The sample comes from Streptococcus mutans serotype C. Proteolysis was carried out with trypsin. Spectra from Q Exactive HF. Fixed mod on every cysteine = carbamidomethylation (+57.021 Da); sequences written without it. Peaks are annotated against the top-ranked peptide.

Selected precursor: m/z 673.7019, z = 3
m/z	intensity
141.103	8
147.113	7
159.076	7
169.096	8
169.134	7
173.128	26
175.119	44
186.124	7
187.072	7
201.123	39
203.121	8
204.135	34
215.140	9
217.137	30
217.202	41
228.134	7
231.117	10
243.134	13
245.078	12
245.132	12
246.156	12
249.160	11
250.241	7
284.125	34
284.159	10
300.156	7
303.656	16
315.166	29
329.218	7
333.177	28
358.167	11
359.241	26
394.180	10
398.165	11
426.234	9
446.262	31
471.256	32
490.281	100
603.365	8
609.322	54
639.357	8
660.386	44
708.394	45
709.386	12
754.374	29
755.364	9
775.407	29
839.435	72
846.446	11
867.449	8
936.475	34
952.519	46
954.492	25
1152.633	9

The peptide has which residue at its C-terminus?
Lysine (K).

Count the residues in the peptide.
Number of residues: 19.

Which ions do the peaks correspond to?
y1 147.113; y2 204.135; y3 333.177; y4 446.262; y5 609.322; y6 708.394; y7 839.435; y8 952.519; y10 1152.633; b2 201.123; b5 471.256; b8 754.374; b10 954.492; y2-H2O 186.124; y3-H2O 315.166; b10-H2O 936.475; a2 173.128; internal PA-CO 141.103; internal AD-CO 159.076; internal PA 169.096; internal AD 187.072; internal MV-CO 203.121; internal LE-CO 215.140; internal LM-CO 217.137; internal MV 231.117; internal LE 243.134; internal LM 245.132; internal PAD 284.125; internal ADI 300.156; internal MVY 394.180; internal NPAD 398.165

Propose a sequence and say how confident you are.
1. ISGVNPADISILMVYLEGK	0.99

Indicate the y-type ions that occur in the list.
y1, y2, y3, y4, y5, y6, y7, y8 and y10.